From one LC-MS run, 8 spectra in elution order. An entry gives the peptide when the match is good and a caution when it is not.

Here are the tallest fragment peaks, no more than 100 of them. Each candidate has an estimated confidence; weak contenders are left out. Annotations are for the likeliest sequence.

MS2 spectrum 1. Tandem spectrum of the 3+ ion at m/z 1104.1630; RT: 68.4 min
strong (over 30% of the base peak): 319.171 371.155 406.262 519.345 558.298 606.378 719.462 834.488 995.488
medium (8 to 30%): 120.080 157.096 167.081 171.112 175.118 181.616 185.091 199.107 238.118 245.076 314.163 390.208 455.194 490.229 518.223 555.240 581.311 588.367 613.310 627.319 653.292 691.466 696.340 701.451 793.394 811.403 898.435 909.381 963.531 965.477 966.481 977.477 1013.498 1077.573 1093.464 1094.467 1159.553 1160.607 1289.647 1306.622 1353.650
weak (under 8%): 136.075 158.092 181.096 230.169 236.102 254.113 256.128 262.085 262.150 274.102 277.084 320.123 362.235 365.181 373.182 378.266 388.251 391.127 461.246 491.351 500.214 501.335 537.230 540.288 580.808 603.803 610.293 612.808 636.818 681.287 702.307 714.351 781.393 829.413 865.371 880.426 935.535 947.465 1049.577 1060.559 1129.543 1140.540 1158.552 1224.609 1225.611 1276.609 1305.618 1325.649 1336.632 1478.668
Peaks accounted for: y1 175.118 | y2 262.150 | y3 319.171 | y4 390.208 | y5 461.246 | y6 558.298 | y9 909.381 | y9++ 455.194 | y11 1093.464 | y13++ 702.307 | b1 406.262 | b2 519.345 | b3 606.378 | b4 719.462 | b5 834.488 | b6 963.531 | b7 1077.573 | b8 1224.609 | b9 1353.650 | y1-NH3 158.092 | y4-NH3 373.182 | y6-H2O 540.288 | y7-H3PO4 627.319 | y7-H3PO4++ 314.163 | y8-H3PO4 714.351 | y9-H3PO4 811.403 | y10-H3PO4 898.435 | y11-H3PO4 995.488 | y12-H3PO4 1158.552 | y13-H3PO4 1305.618 | b2-H2O 501.335 | b3-H2O 588.367 | b4-H2O 701.451 | b8-CH4SO 1160.607 | b9-CH4SO 1289.647 | b9-NH3 1336.632 | a1 378.266 | a2 491.351 | a4 691.466 | a6 935.535 | a7 1049.577 | a9 1325.649 | PS-CO internal 157.096 | PS-H2O internal 167.081 | PT-CO internal 171.112 | PT-H2O internal 181.096 | PS internal 185.091 | PT internal 199.107 | PTG-H2O internal 238.118 | DE internal 245.076 | PTG internal 256.128 | NM[+15.9949] internal 262.085 | TGD internal 274.102 | M[+15.9949]E internal 277.084 | GDF internal 320.123 | PTGD internal 371.155 | ENM[+15.9949] internal 391.127 | PTGDF internal 518.223 | PSPTGD internal 555.240 | PTGDFY internal 681.287 | imm(F) 120.080 | imm(Y) 136.075 | y11 iso1 1094.467 | b8 iso1 1225.611 | y13-H3PO4 iso1 1306.622
Candidates:
1) [+304.2071]-TISIDENM[+15.9949]EPSPTGDFYPSPSS[+79.9663]PAAGSR | very high

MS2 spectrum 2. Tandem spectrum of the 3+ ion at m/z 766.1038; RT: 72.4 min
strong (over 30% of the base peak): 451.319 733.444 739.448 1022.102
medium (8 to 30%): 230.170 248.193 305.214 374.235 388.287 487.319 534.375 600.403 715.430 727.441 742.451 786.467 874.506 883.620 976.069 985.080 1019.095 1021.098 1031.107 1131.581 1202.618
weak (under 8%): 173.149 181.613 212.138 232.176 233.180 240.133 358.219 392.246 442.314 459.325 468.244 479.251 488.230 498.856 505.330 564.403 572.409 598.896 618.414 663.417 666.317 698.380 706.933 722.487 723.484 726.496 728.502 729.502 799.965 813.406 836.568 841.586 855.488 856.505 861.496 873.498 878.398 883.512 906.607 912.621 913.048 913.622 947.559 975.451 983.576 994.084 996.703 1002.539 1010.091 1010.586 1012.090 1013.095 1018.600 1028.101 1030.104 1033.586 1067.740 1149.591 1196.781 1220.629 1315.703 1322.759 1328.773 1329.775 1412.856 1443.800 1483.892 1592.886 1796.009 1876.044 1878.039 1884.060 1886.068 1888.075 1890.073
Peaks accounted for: y1 451.319 | y2 883.620 | y2++ 442.314 | y3 996.703 | y3++ 498.856 | y4 1067.740 | y4++ 534.375 | y5 1196.781 | y5++ 598.896 | y6++ 663.417 | y7 1412.856 | y7++ 706.933 | y8 1483.892 | y8++ 742.451 | y9++ 799.965 | y10++ 856.505 | y11++ 913.048 | b3 698.380 | b4 813.406 | b2-H3PO4 487.319 | b3-H3PO4 600.403 | b4-H3PO4 715.430 | b5-H3PO4 786.467 | b6-H3PO4 873.498 | b7-H3PO4 1002.539 | b8-H3PO4 1131.581 | b9-H3PO4 1202.618 | b10-H3PO4 1315.703 | b11-H3PO4++ 874.506 | precursor-H3PO4+++ 733.444 | cleaved tag 305.214
Candidates:
1) [+304.2071]-S[+79.9663]LLDASEEAIK[+304.2071]K[+304.2071] | very high

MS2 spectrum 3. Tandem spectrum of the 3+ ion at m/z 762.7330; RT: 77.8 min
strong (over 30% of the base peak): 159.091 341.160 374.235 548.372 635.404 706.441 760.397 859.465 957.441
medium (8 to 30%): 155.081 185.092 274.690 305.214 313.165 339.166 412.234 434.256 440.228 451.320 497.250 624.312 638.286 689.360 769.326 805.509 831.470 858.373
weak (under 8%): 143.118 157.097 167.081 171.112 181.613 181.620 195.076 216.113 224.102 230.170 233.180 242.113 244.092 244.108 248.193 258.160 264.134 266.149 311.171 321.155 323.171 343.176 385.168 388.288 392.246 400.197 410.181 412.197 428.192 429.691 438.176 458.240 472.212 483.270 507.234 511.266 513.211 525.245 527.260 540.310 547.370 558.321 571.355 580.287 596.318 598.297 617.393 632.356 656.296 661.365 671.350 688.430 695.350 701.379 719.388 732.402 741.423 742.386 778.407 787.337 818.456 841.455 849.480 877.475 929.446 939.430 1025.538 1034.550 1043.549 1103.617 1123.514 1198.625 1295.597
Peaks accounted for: y1 451.320 | y2 548.372 | y2++ 274.690 | y3 635.404 | y4 706.441 | y5 805.509 | y14++ 859.465 | b1 472.212 | b3 656.296 | b4 787.337 | b5 858.373 | b6 957.441 | b10 1295.597 | y3-H2O 617.393 | y4-H2O 688.430 | y12-H2O++ 741.423 | b3-H3PO4 558.321 | b3-H2O 638.286 | b4-H3PO4 689.360 | b4-H2O 769.326 | b5-H3PO4 760.397 | b6-H2O 939.430 | b8-H3PO4 1043.549 | b8-H2O 1123.514 | a6 929.446 | AV-CO internal 143.118 | PG internal 155.081 | PS-CO internal 157.097 | PS-H2O internal 167.081 | AV internal 171.112 | PS internal 185.092 | GW-CO internal 216.113 | SPG-H2O internal 224.102 | SPG internal 242.113 | GW internal 244.108 | PSPG internal 339.166 | PGW internal 341.160 | GWV internal 343.176 | SPGW internal 428.192 | PGWV internal 440.228 | PGWVA internal 511.266 | PSPGW internal 525.245 | PGWVAS internal 598.297 | PSPGWV internal 624.312 | imm(W) 159.091 | cleaved tag 305.214
Candidates:
1) [+304.2071]-S[+79.9663]PSMAVPSPGWVASPK[+304.2071] | moderate
2) [+304.2071]-SPS[+79.9663]MAVPSPGWVASPK[+304.2071] | very low
The peaks do not settle the modification site.

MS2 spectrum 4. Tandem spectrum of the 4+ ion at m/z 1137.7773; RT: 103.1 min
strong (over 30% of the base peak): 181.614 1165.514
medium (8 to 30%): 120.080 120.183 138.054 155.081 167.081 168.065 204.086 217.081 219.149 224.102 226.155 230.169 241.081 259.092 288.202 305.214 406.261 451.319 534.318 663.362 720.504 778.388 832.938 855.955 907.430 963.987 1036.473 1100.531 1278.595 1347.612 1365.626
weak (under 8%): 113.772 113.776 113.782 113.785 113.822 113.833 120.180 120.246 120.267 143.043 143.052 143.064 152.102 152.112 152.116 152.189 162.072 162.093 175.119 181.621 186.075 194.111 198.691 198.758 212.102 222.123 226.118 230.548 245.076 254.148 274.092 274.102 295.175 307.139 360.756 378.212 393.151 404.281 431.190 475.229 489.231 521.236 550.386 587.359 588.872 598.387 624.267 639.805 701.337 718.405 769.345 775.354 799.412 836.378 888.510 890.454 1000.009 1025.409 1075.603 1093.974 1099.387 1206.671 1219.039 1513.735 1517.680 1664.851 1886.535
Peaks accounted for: y1 451.319 | y3 720.504 | y3++ 360.756 | y7 1206.671 | y11++ 832.938 | y12++ 890.454 | y13++ 963.987 | y16++ 1100.531 | b1 406.261 | b2 534.318 | b3 663.362 | b4 778.388 | b5 907.430 | b6 1036.473 | b7 1165.514 | b8 1278.595 | b9 1365.626 | y6-NH3 1075.603 | b9-H2O 1347.612 | PGV internal 254.148 | SDA internal 274.102 | imm(F) 120.080 | cleaved tag 305.214
Candidates:
1) [+304.2071]-TQEDEEEISTS[+79.9663]PGVSEFVSDAFDAC[+57.0215]NLNQEDLRK[+304.2071] | moderate
2) [+304.2071]-TQEDEEEISTSPGVS[+79.9663]EFVSDAFDAC[+57.0215]NLNQEDLRK[+304.2071] | very low
The peaks do not settle the modification site.

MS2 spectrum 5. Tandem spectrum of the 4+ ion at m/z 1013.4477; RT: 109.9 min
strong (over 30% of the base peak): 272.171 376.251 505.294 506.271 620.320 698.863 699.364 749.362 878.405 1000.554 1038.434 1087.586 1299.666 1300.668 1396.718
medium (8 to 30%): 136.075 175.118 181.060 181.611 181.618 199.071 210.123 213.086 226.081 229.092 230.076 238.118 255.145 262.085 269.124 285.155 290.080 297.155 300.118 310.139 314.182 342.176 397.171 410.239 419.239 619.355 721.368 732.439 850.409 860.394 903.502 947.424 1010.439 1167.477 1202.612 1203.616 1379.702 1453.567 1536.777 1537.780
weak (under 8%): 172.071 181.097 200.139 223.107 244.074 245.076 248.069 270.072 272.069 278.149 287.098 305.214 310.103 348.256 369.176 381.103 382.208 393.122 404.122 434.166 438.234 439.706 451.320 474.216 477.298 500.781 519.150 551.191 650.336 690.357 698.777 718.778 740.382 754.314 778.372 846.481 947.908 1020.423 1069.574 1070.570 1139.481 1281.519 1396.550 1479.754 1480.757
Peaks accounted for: y1 175.118 | y2 272.171 | y3 419.239 | y3++ 210.123 | y4 506.271 | y5 619.355 | y6 732.439 | y7 846.481 | y8 903.502 | y9 1000.554 | y9++ 500.781 | y10 1087.586 | y11 1202.612 | y12 1299.666 | y12++ 650.336 | y13 1396.718 | y13++ 698.863 | b1 376.251 | b2 505.294 | b3 620.320 | b4 749.362 | b5 878.405 | b6 1038.434 | b7 1167.477 | b8 1281.519 | b9 1396.550 | b10 1453.567 | y2-NH3 255.145 | y10-H2O 1069.574 | y10-NH3 1070.570 | y13-NH3 1379.702 | y14-H3PO4 1479.754 | y14-H3PO4++ 740.382 | y15-H3PO4 1536.777 | b5-H2O 860.394 | b6-H2O 1020.423 | a1 348.256 | a2 477.298 | a4 721.368 | a5 850.409 | a6 1010.439 | a7 1139.481 | GN internal 172.071 | PD internal 213.086 | GGN internal 229.092 | ND internal 230.076 | ED internal 245.076 | C[+57.0215]S internal 248.069 | EC[+57.0215]-CO internal 262.085 | PGN internal 269.124 | EC[+57.0215]-H2O internal 272.069 | GNL internal 285.155 | NDG internal 287.098 | EC[+57.0215] internal 290.080 | PDS internal 300.118 | PPD internal 310.139 | GGNL internal 342.176 | PGNL internal 382.208 | PPDS internal 397.171 | C[+57.0215]EN internal 404.122 | C[+57.0215]END internal 519.150 | imm(Y) 136.075 | cleaved tag 305.214 | y13++ iso1 699.364 | y11 iso1 1203.616 | y12 iso1 1300.668 | y14-H3PO4 iso1 1480.757 | y15-H3PO4 iso1 1537.780
Candidates:
1) [+304.2071]-AEDEEC[+57.0215]ENDGVGGNLLC[+57.0215]SYGT[+79.9663]PPDSPGNLLSFPR | very high

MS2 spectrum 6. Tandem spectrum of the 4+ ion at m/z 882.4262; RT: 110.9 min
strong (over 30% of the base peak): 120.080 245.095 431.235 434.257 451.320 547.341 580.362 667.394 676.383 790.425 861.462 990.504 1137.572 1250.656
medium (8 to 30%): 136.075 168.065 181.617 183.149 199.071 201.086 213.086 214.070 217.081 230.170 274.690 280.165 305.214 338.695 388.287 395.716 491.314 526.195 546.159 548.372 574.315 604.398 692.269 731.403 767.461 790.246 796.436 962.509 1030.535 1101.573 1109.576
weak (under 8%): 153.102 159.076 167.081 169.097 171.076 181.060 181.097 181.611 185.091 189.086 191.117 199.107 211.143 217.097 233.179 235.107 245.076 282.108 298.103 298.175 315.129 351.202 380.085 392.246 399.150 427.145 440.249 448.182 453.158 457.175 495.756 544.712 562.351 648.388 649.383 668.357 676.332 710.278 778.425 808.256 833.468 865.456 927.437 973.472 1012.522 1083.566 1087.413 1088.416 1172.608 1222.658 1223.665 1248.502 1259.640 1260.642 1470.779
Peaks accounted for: y1 451.320 | y2 580.362 | y3 667.394 | y4 796.436 | y6 1030.535 | y7 1101.573 | y8 1172.608 | y9 1259.640 | b1 434.257 | b2 547.341 | b3 676.383 | b4 790.425 | b5 861.462 | b6 990.504 | b7 1137.572 | b8 1250.656 | y2-H2O 562.351 | y3-H2O 649.383 | y4-H2O 778.425 | y5-H2O 865.456 | y6-H2O 1012.522 | y7-H2O 1083.566 | b6-NH3 973.472 | a3 648.388 | a5 833.468 | a6 962.509 | a7 1109.576 | a8 1222.658 | SA internal 159.076 | PS-H2O internal 167.081 | IP-CO internal 183.149 | PS internal 185.091 | SE-CO internal 189.086 | SE-H2O internal 199.071 | AE internal 201.086 | IP internal 211.143 | PD internal 213.086 | SE internal 217.081 | FS-H2O internal 217.097 | FS internal 235.107 | PM[+15.9949] internal 245.095 | SPL-H2O internal 280.165 | SPL internal 298.175 | ENA internal 315.129 | PDS[+79.9663] internal 380.085 | PLSAA internal 440.249 | PM[+15.9949]PD internal 457.175 | imm(F) 120.080 | cleaved tag 305.214 | a8 iso1 1223.665 | y9 iso1 1260.642
Candidates:
1) [+304.2071]-ELENAEFIPM[+15.9949]PDS[+79.9663]PSPLSAAFSESEK[+304.2071] | low
2) [+304.2071]-ELENAEFIPM[+15.9949]PDSPS[+79.9663]PLSAAFSESEK[+304.2071] | low
The peaks do not settle the modification site.

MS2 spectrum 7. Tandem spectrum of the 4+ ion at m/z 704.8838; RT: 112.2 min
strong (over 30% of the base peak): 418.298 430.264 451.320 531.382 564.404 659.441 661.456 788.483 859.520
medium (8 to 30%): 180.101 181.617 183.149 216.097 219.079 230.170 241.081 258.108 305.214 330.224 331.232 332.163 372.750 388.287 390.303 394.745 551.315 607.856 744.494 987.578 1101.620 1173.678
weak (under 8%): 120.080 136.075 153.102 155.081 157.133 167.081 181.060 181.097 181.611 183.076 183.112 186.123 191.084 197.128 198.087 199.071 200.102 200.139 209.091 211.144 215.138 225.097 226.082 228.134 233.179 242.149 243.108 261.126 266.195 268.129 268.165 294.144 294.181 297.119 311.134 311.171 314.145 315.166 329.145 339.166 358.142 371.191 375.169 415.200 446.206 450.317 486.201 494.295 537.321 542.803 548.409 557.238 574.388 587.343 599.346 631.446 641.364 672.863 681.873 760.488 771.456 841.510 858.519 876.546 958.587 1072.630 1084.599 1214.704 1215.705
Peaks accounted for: y1 451.320 | y2 564.404 | y3 661.456 | y3++ 331.232 | b1 418.298 | b2 531.382 | b3 659.441 | b4 788.483 | b5 859.520 | b6 987.578 | b7 1101.620 | b8 1214.704 | y4-H3PO4 744.494 | y4-H3PO4++ 372.750 | y5-H3PO4++ 430.264 | y6-H3PO4 958.587 | y7-H3PO4 1072.630 | y8-H3PO4 1173.678 | y8-H3PO4++ 587.343 | b4-NH3 771.456 | b5-H2O 841.510 | b7-NH3 1084.599 | a1 390.303 | a3 631.446 | a4 760.488 | PL-CO internal 183.149 | M[+15.9949]A-CO internal 191.084 | LT-H2O internal 197.128 | TN-H2O internal 198.087 | AQ internal 200.102 | NL-CO internal 200.139 | PL internal 211.144 | LT internal 215.138 | TN internal 216.097 | M[+15.9949]A internal 219.079 | NL internal 228.134 | LQ internal 242.149 | QN internal 243.108 | QE internal 258.108 | LM[+15.9949] internal 261.126 | QEA-H2O internal 311.134 | AQN internal 314.145 | TNV internal 315.166 | QEA internal 329.145 | LM[+15.9949]A internal 332.163 | LQE internal 371.191 | NLM[+15.9949] internal 375.169 | NLM[+15.9949]A internal 446.206 | cleaved tag 305.214 | b8 iso1 1215.705
Candidates:
1) [+304.2071]-ILQEAQNLM[+15.9949]ALTNVDT[+79.9663]PLK[+304.2071] | very high

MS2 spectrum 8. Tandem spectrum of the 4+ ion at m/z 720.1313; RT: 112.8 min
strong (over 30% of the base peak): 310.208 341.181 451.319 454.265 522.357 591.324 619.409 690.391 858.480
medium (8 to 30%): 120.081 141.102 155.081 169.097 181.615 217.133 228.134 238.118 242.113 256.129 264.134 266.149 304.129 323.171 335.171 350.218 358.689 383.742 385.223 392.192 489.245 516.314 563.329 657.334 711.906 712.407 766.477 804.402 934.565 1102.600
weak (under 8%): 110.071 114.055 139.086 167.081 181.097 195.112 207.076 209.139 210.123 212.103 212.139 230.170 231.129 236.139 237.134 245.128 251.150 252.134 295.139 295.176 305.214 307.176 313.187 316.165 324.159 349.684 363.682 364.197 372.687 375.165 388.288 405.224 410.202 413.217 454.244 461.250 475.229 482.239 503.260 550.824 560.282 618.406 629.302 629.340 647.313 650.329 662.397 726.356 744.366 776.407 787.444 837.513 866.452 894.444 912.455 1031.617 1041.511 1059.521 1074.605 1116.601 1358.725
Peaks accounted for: y1 451.319 | y2 522.357 | y3 619.409 | y3++ 310.208 | y4 766.477 | y4++ 383.742 | y5 837.513 | y6 934.565 | y7 1031.617 | y7++ 516.314 | b1 114.055 | b2 242.113 | b3 341.181 | b4 454.265 | b5 591.324 | b6 690.391 | b7 787.444 | b8 858.480 | b10 1102.600 | y8-H3PO4++ 550.824 | y12-H3PO4++ 711.906 | b3-H2O 323.171 | b7-H2O++ 385.223 | a3 313.187 | a5 563.329 | a6 662.397 | a10 1074.605 | PA-CO internal 141.102 | PG internal 155.081 | PA internal 169.097 | PP internal 195.112 | HV-CO internal 209.139 | PF-CO internal 217.133 | QV internal 228.134 | HV internal 237.134 | PGT-H2O internal 238.118 | PF internal 245.128 | LH internal 251.150 | PGP internal 252.134 | PGT internal 256.129 | PAP internal 266.149 | APF internal 316.165 | VLH internal 350.218 | HVPA internal 405.224 | PGTPG internal 410.202 | PAPF internal 413.217 | imm(H) 110.071 | imm(F) 120.081 | cleaved tag 305.214 | y12-H3PO4++ iso1 712.407
Candidates:
1) [+42.0106]-AQVLHVPAPFPGTPGPAS[+79.9663]PPAFPAK[+304.2071] | high

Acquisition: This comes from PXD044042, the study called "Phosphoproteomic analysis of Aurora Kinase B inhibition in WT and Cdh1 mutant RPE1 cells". Origin (species): Homo sapiens. Digestion of the proteins employed trypsin. Spectra were recorded on Orbitrap Eclipse using HCD fragmentation.